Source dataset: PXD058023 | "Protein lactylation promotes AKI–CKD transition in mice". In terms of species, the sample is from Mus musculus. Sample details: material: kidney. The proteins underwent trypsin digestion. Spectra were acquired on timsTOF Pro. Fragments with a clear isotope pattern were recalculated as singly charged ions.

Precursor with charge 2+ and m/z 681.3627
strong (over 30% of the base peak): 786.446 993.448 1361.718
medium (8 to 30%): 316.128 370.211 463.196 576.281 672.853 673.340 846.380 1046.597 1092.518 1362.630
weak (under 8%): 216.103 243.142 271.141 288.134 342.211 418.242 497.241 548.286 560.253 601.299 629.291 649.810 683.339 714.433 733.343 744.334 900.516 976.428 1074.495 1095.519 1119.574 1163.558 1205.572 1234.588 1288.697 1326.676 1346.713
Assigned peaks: {"288.134": "a2", "316.128": "b2", "463.196": "b3", "548.286": "a4", "576.281": "b4", "672.853": "p-NH3^2", "673.340": "b5", "786.446": "y6", "1046.597": "y8", "1361.718": "p"}
Suggested sequence: WEFIPSK(lac)NLR
Reliability: 0.30